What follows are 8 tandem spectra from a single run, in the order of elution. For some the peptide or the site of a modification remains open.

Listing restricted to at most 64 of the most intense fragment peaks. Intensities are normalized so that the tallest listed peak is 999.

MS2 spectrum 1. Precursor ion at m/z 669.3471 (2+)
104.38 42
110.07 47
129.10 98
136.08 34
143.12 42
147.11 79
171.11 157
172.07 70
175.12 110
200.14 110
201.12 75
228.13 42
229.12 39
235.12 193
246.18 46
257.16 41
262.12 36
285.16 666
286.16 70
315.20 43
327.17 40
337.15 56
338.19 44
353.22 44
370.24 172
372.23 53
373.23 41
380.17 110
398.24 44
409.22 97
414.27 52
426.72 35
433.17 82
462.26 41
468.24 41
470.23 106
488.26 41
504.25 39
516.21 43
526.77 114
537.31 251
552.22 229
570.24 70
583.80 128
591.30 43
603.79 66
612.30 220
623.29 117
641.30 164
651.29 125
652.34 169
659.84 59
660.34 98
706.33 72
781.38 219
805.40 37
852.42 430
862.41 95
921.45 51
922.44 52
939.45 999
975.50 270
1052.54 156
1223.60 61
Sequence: LGNLSAEDKAYR via the M+1 peak, 0.99
Mods: none; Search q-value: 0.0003; Observed mass: 1336.680 Da (M+1 peak)
Assigned peaks:
ion	m/z
immonium Y	136.08
a2	143.12
b2	171.11
internal-GN	172.07
y1	175.12
internal-KA	200.14
internal-LS	201.12
internal-NL	228.13
a3	257.16
b3	285.16
y2	338.19
a4	370.24
b4	398.24
y3	409.22
y7^2+	426.72
b5-NH3	468.24
y8^2+	470.23
y9^2+	526.77
y4	537.31
y10^2+	583.80
y11-NH3^2+	603.79
y11^2+	612.30
y5	652.34
prec-H2O^2+	659.84
prec-NH3^2+	660.34
y6	781.38
y7	852.42
y8-H2O	921.45
y8	939.45
y9	1052.54
y11	1223.60

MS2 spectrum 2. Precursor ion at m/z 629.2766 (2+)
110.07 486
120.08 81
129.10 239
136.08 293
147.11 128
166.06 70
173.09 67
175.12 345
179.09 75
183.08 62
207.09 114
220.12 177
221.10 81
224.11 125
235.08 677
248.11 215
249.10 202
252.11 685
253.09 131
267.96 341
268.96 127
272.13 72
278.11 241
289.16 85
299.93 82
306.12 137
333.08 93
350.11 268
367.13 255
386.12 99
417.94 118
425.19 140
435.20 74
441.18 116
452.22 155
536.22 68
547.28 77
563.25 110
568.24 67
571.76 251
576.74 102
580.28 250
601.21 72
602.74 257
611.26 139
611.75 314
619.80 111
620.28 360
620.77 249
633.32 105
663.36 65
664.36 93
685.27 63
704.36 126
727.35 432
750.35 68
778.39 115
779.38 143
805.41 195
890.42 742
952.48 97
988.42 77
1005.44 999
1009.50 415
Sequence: NHDYFQYNR via the M+1 peak, 0.99
Mods: none; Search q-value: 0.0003; Observed mass: 1256.539 Da (M+1 peak)
Assigned peaks:
ion	m/z
immonium H	110.07
immonium F	120.08
immonium Y	136.08
y1	175.12
a2	224.11
b2-NH3	235.08
b2	252.11
y2-NH3	272.13
internal-YN	278.11
y2	289.16
b3-NH3	350.11
b3	367.13
y3-NH3	435.20
y3	452.22
y4-NH3	563.25
y8^2+	571.76
y4	580.28
y5	727.35
y6	890.42
y7-NH3	988.42
y7	1005.44

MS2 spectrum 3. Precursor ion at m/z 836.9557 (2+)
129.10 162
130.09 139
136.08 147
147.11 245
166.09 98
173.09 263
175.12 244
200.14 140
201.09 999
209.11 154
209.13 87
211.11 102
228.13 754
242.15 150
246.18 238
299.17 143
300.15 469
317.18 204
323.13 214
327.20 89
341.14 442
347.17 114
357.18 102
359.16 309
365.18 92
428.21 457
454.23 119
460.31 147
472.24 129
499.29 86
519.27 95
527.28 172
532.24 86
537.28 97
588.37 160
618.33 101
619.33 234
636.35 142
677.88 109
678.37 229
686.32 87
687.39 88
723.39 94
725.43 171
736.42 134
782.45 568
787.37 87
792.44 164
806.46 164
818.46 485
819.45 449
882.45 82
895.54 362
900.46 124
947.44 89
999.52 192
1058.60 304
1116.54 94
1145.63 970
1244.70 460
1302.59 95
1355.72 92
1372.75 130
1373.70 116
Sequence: AEVQVSYLGHQTIVK via the M+1 peak, 0.99
Mods: none; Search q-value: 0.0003; Observed mass: 1671.897 Da (M+1 peak)
Assigned peaks:
ion	m/z
y1-H2O	129.10
y1-NH3	130.09
immonium Y	136.08
y1	147.11
a2	173.09
internal-VQ-CO	200.14
b2	201.09
internal-VQ	228.13
y2	246.18
b3	300.15
internal-VQV	327.20
internal-EVQ	357.18
b4	428.21
y4	460.31
b5	527.28
y5	588.37
y12-H2O^2+	677.88
y12-NH3^2+	678.37
y6	725.43
y13^2+	736.42
y7	782.45
y8	895.54
y9	1058.60
y10	1145.63
y11	1244.70
y12-NH3	1355.72
y12	1372.75

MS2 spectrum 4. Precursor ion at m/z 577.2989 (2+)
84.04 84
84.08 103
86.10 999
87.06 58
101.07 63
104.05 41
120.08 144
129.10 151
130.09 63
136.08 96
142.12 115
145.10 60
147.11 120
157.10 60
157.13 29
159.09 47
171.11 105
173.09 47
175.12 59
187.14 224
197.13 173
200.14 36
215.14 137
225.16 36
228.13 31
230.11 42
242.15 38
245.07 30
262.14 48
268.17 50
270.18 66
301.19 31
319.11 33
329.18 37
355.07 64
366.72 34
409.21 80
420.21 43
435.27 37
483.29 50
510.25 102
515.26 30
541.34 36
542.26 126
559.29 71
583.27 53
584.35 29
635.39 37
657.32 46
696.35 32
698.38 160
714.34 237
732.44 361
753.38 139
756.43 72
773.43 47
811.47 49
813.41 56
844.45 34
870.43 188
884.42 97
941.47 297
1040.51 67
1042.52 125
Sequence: IGVMGLYSAS(+27.99)K, 0.85
Mods: formylation on S10; Precursor mass error: -1.4 ppm; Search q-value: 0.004; Observed mass: 1152.583 Da
Assigned peaks:
ion	m/z
immonium K-NH3	84.08
immonium L/I	86.10
immonium M	104.05
y1-H2O	129.10
y1-NH3	130.09
immonium Y	136.08
y1	147.11
b2	171.11
y2	262.14
b3	270.18
y4	420.21
y5	583.27
y6	696.35
y7	753.38
y8	884.42
y10	1040.51

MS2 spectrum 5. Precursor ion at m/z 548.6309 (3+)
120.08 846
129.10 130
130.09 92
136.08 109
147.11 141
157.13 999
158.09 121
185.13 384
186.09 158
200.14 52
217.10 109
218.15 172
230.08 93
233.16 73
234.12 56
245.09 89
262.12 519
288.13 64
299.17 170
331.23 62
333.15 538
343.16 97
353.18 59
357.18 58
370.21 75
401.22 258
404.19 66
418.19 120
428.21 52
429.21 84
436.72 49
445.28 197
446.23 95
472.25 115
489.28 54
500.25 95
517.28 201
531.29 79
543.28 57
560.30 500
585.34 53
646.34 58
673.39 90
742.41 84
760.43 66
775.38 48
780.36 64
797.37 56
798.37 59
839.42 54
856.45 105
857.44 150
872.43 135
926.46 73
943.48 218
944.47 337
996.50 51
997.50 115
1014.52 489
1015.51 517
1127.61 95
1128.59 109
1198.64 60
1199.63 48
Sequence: ALFNAIASNS(-18.01)IDNLAK, 0.75; else ALFNAIAS(-18.01)NSIDNLAK, 0.15
Same sequence; the site is what is uncertain.
Observed mass: 1642.871 Da
Assigned peaks (first sequence):
ion	m/z
immonium F	120.08
y1-H2O	129.10
y1-NH3	130.09
y1	147.11
a2	157.13
internal-NA-CO	158.09
b2	185.13
internal-NA	186.09
y2-H2O	200.14
y2	218.15
internal-DN	230.08
internal-FN-CO	234.12
internal-FN	262.12
internal-NAI	299.17
y3	331.23
internal-FNA	333.15
internal-IDN	343.16
internal-NAIA	370.21
b4-NH3	429.21
y4	445.28
a5	489.28
b5-NH3	500.25
b5	517.28
y5-NH3	543.28
y5	560.30
y6	673.39
y7	742.41
y8-NH3	839.42
y8	856.45
y9-NH3	926.46
y9	943.48
y10-H2O	996.50
y10-NH3	997.50
y10	1014.52
y11	1127.61
y12	1198.64

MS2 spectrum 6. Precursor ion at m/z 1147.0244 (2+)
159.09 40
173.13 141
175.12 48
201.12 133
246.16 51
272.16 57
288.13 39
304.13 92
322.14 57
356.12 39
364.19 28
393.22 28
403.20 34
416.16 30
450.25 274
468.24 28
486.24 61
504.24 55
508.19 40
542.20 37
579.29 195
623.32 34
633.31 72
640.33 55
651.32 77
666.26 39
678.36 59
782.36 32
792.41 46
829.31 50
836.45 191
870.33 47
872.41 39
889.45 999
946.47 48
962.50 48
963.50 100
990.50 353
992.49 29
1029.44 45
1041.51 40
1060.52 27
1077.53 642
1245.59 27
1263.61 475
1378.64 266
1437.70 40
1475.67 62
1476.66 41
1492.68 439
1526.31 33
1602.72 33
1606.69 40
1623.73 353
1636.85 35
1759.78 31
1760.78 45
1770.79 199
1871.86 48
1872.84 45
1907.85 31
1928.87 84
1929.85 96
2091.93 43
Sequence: TVYGTFMNDWSTPNVEGFAR via the M+1 peak, 0.99
Mods: none; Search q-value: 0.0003; Observed mass: 2292.034 Da (M+1 peak)
Assigned peaks:
ion	m/z
immonium W	159.09
a2	173.13
y1	175.12
b2	201.12
y2	246.16
internal-YGT-H2O	304.13
internal-YGT	322.14
b3	364.19
y3	393.22
b4-H2O	403.20
internal-NDW	416.16
y4	450.25
b5-H2O	504.24
internal-FMND	508.19
y5	579.29
b6-H2O	651.32
y6	678.36
b7-H2O	782.36
y7	792.41
y8	889.45
y9	990.50
b9	1029.44
y10-NH3	1060.52
y10	1077.53
y11-H2O	1245.59
y11	1263.61
y12	1378.64
y13-NH3	1475.67
y13	1492.68
y14-NH3	1606.69
y14	1623.73
y15	1770.79
y16	1871.86
y17	1928.87
y18	2091.93

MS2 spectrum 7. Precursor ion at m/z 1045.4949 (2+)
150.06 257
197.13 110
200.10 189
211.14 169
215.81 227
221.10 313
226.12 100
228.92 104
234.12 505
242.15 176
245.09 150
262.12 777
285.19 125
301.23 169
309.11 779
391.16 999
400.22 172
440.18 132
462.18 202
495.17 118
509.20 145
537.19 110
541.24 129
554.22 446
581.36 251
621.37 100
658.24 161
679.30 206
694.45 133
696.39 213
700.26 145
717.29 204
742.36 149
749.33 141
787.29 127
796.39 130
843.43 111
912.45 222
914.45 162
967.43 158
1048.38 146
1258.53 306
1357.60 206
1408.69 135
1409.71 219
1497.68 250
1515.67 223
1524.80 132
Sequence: NFEYYSEDPIVTGLIGAAM, 0.99
Mods: none; Precursor mass error: +1.8 ppm; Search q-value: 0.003; Observed mass: 2088.975 Da; Termini: one end was not made by the enzyme
Assigned peaks:
ion	m/z
y1	150.06
internal-GAA	200.10
internal-PI	211.14
y2	221.10
a2	234.12
internal-IGA	242.15
b2-NH3	245.09
b2	262.12
b3	391.16
internal-FEY	440.18
internal-YSED	495.17
b4-NH3	537.19
b4	554.22
internal-PIVTGL	581.36
b5-NH3	700.26
b5	717.29
b6-NH3	787.29
b8	1048.38
b10	1258.53
b11	1357.60
b13	1515.67

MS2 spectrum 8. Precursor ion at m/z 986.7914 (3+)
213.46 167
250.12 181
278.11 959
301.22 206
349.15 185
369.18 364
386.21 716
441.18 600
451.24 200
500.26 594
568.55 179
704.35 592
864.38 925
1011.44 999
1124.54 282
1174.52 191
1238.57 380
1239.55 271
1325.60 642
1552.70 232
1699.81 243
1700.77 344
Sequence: YNYVAPGVDFMFNLSNLFC(+57.02)GFNPNR via the M+2 peak, 0.98
Mods: carbamidomethylation on C19; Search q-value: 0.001; Observed mass: 2957.352 Da (M+2 peak)
Assigned peaks:
ion	m/z
a2	250.12
b2	278.11
internal-PGVD	369.18
y3	386.21
b3	441.18
y4	500.26
y6	704.35
y7	864.38
y8	1011.44
y9	1124.54
y10	1238.57
b11-H2O	1239.55
y11	1325.60
y14	1699.81
b15-H2O	1700.77

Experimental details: The specimen is from Segatella baroniae B14. Protein extraction, SDS-PAGE, in-gel tryptic digest, STAGE tips; nano-LC (C18, 110 min gradient) on Q Exactive HF-X, label-free quantification with MaxQuant. Sample details: strain: B14; material: cells; medium: M2-B. Proteins were digested with trypsin. How were the ions fragmented? By HCD.